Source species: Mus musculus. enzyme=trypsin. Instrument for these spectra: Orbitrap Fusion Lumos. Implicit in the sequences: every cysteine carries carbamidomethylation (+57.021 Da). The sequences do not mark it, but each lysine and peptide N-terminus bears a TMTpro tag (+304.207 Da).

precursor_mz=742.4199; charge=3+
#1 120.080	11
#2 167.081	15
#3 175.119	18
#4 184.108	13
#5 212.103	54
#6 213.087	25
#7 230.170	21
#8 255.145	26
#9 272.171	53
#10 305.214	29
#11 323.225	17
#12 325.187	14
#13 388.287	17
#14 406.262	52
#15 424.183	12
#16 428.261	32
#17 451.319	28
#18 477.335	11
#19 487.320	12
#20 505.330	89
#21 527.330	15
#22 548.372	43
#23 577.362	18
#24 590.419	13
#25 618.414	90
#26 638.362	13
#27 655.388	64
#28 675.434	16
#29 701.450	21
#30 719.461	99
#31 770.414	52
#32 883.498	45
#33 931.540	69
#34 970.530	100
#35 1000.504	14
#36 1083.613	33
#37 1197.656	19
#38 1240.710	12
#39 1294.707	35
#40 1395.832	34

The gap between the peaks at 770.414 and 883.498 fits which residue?
They sit 113.084 apart, and that matches leucine or isoleucine (L/I) (residue mass 113.084).

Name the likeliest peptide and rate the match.
TVITPDPNLSIDQVGVPR
Est. probability: 99%

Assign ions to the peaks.
175.119 → y1
184.108 → int(PN-CO)
212.103 → int(PN)
213.087 → int(PD)
255.145 → y2-NH3
272.171 → y2
305.214 → whole tag
325.187 → int(PNL)
406.262 → b1
424.183 → int(PDPN)
428.261 → y4
477.335 → a2
487.320 → b2-H2O
505.330 → b2
527.330 → y5
590.419 → a3
618.414 → b3
638.362 → y6-NH3
655.388 → y6
701.450 → b4-H2O
719.461 → b4
770.414 → y7
883.498 → y8
931.540 → b6
970.530 → y9
1083.613 → y10
1197.656 → y11
1294.707 → y12

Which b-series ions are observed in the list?
b1, b2, b3, b4 and b6.